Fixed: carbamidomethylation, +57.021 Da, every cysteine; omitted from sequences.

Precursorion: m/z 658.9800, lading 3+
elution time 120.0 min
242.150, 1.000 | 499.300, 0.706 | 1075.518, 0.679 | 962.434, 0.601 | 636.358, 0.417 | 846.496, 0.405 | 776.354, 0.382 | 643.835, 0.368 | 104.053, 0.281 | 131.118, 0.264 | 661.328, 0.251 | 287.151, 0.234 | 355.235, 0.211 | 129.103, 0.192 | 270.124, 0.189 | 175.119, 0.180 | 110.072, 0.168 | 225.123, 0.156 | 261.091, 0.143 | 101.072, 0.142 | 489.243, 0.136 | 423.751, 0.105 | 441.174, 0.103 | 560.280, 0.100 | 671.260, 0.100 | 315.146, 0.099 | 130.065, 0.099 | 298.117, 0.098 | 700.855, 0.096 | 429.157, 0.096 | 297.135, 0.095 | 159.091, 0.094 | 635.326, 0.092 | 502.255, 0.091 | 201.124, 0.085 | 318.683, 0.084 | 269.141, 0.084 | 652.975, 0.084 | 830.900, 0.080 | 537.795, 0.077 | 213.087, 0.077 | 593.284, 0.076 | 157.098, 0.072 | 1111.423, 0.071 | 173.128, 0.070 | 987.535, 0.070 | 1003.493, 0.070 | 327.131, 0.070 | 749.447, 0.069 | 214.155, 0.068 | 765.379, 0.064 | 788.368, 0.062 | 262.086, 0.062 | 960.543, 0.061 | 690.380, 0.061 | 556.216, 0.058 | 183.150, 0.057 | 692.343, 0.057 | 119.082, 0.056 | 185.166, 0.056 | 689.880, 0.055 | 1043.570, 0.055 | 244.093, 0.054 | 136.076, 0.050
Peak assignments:
175.12,y1
499.30,y4
636.36,y5
318.68,y5(2+)
749.45,y6
846.50,y7
423.75,y7(2+)
960.54,y8
537.80,y9(2+)
643.84,y11(2+)
700.86,y12(2+)
765.38,y13(2+)
830.90,y14(2+)
315.15,b2
635.33,y11-NH3(2+)
692.34,y12-NH3(2+)
297.14,b2-H2O
298.12,b2-NH3
429.16,b3-NH3
671.26,b5-H2O
1111.42,b9-H2O
101.07,a1
287.15,a2
652.98,parent-H2O(3+)
213.09,internal PN[+0.9840]
244.09,internal EN
261.09,internal ME
327.13,internal NPN[+0.9840]
441.17,internal NPN[+0.9840]N
104.05,M immonium
110.07,H immonium
159.09,W immonium
Possible identities:
- QWMENPN[+0.9840]NNPIHPNLR - 0.90
- QWMENPNN[+0.9840]NPIHPNLR - 0.10
Too few site-determining ions to place the modification firmly.
Calculated mass: 1973.9166 Da
Mass error: +0.8 ppm
Explained intensity: 47%
Backbone bonds with an ion: 11 of 15
Protein: Aminopeptidase N (ANPEP, P15144)
Residues: 778-793
Taxon: Homo sapiens
Stretches of unproven order: Q1-W2, P6-N7, P13-L15

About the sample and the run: Organism: Homo sapiens. Recorded for this sample: strain: HMEC; material: cell line. Cleaved with trypsin. Fragmentation used: HCD.